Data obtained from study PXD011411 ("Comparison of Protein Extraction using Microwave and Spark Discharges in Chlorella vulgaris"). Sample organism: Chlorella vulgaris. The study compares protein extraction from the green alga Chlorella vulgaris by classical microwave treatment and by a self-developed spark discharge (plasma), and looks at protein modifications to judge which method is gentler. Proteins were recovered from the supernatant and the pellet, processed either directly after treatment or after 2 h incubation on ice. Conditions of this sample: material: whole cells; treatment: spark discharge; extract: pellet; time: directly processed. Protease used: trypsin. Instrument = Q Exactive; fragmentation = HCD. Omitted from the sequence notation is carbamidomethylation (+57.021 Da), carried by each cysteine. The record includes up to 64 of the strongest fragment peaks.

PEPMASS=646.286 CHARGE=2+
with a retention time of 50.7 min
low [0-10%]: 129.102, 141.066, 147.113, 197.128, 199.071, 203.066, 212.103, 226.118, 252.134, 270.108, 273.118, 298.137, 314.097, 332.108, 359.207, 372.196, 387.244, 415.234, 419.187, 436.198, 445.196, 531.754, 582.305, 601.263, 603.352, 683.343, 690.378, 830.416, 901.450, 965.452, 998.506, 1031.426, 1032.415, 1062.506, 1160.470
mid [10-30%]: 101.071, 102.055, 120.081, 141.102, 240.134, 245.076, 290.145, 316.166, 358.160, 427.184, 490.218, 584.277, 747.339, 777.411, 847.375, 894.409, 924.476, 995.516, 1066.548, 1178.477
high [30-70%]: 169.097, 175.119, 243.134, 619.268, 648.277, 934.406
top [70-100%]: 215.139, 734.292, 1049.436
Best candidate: LEDSLDEAEDR (almost certain, 99%)
Chemical formula: C51H82N14O25
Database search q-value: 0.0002
Taxon: Chlorella vulgaris
Peak annotations: y9 at 1049.436 | a2 at 215.139 | y6 at 734.292 | b2 at 243.134 | y8 at 934.406 | y1 at 175.119 | y5 at 619.268 | y7 at 847.375 | y10 at 1178.477 | y2 at 290.145 | b3 at 358.160 | imm(E) at 102.055 | int(ED) at 245.076 | b4-H2O at 427.184 | int(DS) at 203.066 | y10-H2O at 1160.470 | y3 at 419.187 | int(EDS-H2O) at 314.097 | y9-H2O at 1031.426 | b4 at 445.196 | y9-NH3 at 1032.415 | int(EDS) at 332.108 | y2-NH3 at 273.118